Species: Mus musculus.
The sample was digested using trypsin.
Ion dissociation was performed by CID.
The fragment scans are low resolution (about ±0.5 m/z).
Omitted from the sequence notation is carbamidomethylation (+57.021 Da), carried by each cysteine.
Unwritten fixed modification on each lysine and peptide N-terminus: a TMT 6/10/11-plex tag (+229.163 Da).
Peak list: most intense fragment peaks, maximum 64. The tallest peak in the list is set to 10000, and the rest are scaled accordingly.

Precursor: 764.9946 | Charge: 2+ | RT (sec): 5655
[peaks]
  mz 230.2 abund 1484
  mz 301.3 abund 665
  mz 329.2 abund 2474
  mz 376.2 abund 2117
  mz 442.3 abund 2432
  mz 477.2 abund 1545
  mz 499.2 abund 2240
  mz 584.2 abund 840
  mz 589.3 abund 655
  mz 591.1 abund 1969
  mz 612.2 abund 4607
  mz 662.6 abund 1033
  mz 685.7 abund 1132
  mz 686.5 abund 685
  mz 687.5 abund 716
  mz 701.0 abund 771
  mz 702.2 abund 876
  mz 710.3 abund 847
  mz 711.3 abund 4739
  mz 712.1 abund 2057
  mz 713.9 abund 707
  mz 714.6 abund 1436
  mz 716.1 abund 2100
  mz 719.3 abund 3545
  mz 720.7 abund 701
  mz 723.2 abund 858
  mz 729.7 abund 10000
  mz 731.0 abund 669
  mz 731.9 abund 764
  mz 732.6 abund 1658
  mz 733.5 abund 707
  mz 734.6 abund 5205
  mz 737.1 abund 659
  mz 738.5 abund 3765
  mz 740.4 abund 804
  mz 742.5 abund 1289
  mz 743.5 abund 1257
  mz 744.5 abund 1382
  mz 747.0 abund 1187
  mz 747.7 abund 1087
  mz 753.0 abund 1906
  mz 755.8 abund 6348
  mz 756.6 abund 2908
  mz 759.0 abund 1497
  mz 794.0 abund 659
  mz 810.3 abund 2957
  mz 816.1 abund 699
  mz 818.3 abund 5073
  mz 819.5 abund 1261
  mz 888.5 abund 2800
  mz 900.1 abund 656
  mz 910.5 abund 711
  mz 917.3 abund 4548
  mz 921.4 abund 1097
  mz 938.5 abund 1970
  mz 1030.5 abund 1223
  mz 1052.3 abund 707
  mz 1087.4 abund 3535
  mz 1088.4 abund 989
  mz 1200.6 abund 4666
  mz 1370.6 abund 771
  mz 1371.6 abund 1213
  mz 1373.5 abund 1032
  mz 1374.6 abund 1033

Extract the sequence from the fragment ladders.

Precursor m/z = 764.9946, charge = 2+, neutral mass = 1527.975 Da.

y ions: C-terminus first, starting mass water plus a proton (19.018):
y1 376.2: +357.2 = K(+229.16)
y2 477.2: +101.0 = T
y3 591.1: +113.9 = N
y4 719.3: +128.2 = Q
y5 818.3: +99.0 = V
y6 917.3: +99.0 = V
y7 1030.5: +113.2 = L/I
y8 1087.4: +56.9 = G
y9 1200.6: +113.2 = L/I
Subtracting the last y ion from MH+: 328.4 = V with the terminal +229.16

The b-ion series, read from the N-terminus, with a start of 1.007 (one proton):
b1 329.2: +328.2 = V with the terminal +229.16
b2 442.3: +113.1 = L/I
b3 499.2: +56.9 = G
b4 612.2: +113.0 = L/I
b5 711.3: +99.1 = V
b6 810.3: +99.0 = V
b7 938.5: +128.2 = Q
b8 1052.3: +113.8 = N
MH+ - H2O - last b ion: 458.7 = possibly K(+229.16) + T (order not shown)

Peptide match VLGIVVQNTK; calc. mass 1527.975 Da. The masses do not tell L from I, so that choice is not read from the ladders.

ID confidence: confident
Fragment matches: a1 = 301.3, b1 = 329.2, y1 = 376.2, b2 = 442.3, y2 = 477.2, b3 = 499.2, a4 = 584.2, y3 = 591.1, b4 = 612.2, y4-NH3 = 702.2, b5 = 711.3, b5 isotope = 712.1, y4 = 719.3, parent-H2O 2+ = 755.8, b6 = 810.3, y5 = 818.3, y5 isotope = 819.5, a7 = 910.5, y6 = 917.3, b7-NH3 = 921.4, b7 = 938.5, y7 = 1030.5, b8 = 1052.3, y8 = 1087.4, y8 isotope = 1088.4, y9 = 1200.6